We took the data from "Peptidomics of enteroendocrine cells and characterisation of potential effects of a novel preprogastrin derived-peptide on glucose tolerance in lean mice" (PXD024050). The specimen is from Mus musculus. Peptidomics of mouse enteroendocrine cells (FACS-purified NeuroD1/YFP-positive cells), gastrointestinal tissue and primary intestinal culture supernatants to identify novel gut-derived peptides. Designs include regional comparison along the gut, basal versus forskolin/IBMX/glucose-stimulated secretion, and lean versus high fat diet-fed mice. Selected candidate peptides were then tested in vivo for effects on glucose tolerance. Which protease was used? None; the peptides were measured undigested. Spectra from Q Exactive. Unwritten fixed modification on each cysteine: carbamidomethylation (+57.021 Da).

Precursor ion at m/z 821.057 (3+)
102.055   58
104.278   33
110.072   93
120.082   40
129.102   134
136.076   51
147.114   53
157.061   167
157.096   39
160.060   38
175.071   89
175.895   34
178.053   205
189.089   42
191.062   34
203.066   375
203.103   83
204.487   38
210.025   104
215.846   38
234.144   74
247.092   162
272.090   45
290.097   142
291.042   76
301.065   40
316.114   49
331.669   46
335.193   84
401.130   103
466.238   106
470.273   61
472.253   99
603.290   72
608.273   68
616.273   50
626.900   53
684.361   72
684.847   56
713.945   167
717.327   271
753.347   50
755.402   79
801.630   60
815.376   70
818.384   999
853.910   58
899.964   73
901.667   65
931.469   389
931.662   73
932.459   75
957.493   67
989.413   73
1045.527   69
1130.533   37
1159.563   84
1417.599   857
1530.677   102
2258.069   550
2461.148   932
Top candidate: SDSEEDVRALEADLLTNMHTSK
Probability: 99%
Explained intensity: 67%
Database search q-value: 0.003
Taxon: Mus musculus
Order not shown by the fragments: S1-D2, V7-A9, L10-E11
Assigned peaks: imm. E 102.055; imm. H 110.072; y(1)-H2O+ 129.102; y(1)+ 147.114; a(2)+ 175.071; b(2)+ 203.066; y(2)+ 234.144; b(3)-H2O+ 272.090; b(3)+ 290.097; int(EAD) 316.114; y(3)+ 335.193; b(4)-H2O+ 401.130; y(8)++ 466.238; int(RALE) 470.273; y(4)+ 472.253; y(5)+ 603.290; b(11)++ 616.273; y(6)+ 717.327; prec-NH3+++ 815.376; y(7)+ 818.384; y(16)++ 899.964; y(8)+ 931.469; y(17)++ 957.493; b(9)+ 989.413; y(10)+ 1159.563; b(13)+ 1417.599; b(14)+ 1530.677; prec+ 2461.148